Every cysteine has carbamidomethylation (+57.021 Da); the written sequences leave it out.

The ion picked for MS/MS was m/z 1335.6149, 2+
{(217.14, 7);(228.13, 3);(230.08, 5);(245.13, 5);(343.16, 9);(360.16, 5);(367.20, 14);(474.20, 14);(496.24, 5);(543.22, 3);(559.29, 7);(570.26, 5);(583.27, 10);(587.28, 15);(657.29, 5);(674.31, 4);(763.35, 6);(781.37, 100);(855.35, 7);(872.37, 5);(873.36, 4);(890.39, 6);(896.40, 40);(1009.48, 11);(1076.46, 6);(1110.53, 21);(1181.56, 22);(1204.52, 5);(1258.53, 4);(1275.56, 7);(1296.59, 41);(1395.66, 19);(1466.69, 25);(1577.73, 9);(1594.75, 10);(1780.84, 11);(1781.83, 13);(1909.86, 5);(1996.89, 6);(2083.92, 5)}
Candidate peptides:
  MIDNLSSEWQAVDATIDPTSEGYK | near certain, 99%
Elemental formula: C115H176N28O43S; Error: -0.5 ppm; Cleavages seen: 19 of 23; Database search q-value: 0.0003; Protein: Uncharacterized protein LOC116296656 (LOC116296656, A0A6P8I6C6); Residues: 19-42; Cleavage: one end was not made by the enzyme
Labelled peaks: a(2) = 217.14; int(NL) = 228.13; int(DN) = 230.08; b(2) = 245.13; int(IDN) = 343.16; b(3) = 360.16; y(3) = 367.20; b(4) = 474.20; y(4) = 496.24; a(5) = 559.29; b(5)-NH3 = 570.26; y(5) = 583.27; b(5) = 587.28; b(6)-NH3 = 657.29; b(6) = 674.31; y(7)-H2O = 763.35; y(7) = 781.37; b(8)-H2O = 872.37; b(8)-NH3 = 873.36; b(8) = 890.39; y(8) = 896.40; y(9) = 1009.48; b(9) = 1076.46; y(10) = 1110.53; y(11) = 1181.56; b(10) = 1204.52; b(11)-NH3 = 1258.53; b(11) = 1275.56; y(12) = 1296.59; y(13) = 1395.66; y(14) = 1466.69; y(15)-NH3 = 1577.73; y(15) = 1594.75; y(16) = 1780.84; y(16) isotope = 1781.83; y(17) = 1909.86; y(18) = 1996.89; y(19) = 2083.92

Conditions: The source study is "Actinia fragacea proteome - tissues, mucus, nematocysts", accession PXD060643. This one is from Actinia fragacea. Sample conditions: extract: SDT buffer protein extract, trypsin digest. Digestion: trypsin. Mass spectrometer Q Exactive HF, fragmentation HCD.